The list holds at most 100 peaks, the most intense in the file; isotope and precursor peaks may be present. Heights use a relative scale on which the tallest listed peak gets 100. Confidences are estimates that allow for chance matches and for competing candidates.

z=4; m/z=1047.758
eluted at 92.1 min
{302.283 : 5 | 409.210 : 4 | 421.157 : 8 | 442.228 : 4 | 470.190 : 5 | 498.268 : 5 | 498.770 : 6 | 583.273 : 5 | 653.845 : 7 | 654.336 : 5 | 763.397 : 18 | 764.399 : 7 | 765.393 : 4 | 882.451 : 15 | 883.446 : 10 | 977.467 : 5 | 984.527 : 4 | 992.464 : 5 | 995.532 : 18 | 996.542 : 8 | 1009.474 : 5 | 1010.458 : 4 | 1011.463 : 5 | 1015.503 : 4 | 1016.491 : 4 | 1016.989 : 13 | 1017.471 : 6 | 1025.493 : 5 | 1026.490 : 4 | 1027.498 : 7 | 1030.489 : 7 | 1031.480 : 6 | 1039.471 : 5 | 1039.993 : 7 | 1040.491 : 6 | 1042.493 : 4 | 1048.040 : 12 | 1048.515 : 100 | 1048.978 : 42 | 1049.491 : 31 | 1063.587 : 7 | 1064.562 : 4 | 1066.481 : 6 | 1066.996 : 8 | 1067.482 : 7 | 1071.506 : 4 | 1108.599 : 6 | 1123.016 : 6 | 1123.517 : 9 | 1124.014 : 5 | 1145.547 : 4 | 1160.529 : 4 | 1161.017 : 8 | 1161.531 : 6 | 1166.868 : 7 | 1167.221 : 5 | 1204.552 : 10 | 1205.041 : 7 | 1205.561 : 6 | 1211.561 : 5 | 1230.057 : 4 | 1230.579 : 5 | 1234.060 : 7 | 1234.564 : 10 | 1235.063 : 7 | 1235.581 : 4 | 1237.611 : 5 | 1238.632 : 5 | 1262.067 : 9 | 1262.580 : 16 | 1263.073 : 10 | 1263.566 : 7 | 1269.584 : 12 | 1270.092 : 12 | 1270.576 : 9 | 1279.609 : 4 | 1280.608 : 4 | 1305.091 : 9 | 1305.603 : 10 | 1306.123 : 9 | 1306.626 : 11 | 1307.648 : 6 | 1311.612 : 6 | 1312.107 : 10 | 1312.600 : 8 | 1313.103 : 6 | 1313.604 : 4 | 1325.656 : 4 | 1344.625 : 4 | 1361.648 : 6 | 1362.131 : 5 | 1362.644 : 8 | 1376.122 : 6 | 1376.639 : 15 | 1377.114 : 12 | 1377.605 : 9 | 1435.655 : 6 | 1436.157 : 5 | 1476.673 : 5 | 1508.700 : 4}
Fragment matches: 1025.493 (y8), 1211.561 (y10 +AD), 1066.481 (y18++), 1123.016 (y19++ +I), 1204.552 (y20++ +Y), 1262.067 (y21++ +D), 1311.612 (y22++ +V), 1376.122 (y23++ +E), 1145.547 (y29+++), 882.451 (b8), 995.532 (b9 +I), 498.268 (b9++), 1108.599 (b10 +L), 1123.517 (y9-NH3), 1279.609 (y22-CH4SO++), 1307.648 (b12-NH3), 653.845 (b12-H2O++), 654.336 (b12-NH3++), 442.228 (internal EAQI), 498.770 (b9++ M+1), 883.446 (b8 M+1), 996.542 (b9 M+1), 1026.490 (y8 M+1), 1312.107 (y22++ M+1), 1312.600 (y22++ M+2), 1313.103 (y22++ M+3)
Matches:
  IGHFVEAQILESIEVDYIDESEVLTM(+15.99)ADEDNHINKR	90%
Mods: oxidation on M26 | Monoisotopic mass: 4187.0005 Da | Matched intensity: 22% | Bonds covered: 12 of 35 | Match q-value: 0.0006 | Precursor neutral mass: 4187.003 Da | Residues whose order the peaks leave open: I1-A7, E11-I13, D19-M26, A27-D28, E29-R36

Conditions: Sample source (organism): Ectocarpus siliculosus. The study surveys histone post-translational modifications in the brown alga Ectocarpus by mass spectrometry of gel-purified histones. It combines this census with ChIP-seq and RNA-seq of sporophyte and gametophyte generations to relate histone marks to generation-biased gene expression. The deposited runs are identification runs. Conditions of this sample: strain: Ec32; material: histones from isolated nuclei; extract: acid-extracted histones, SDS-PAGE gel band, protease digest. The protein sample was treated with trypsin for digestion. The mass spectrometer used was Q Exactive HF-X, with HCD as the fragmentation method.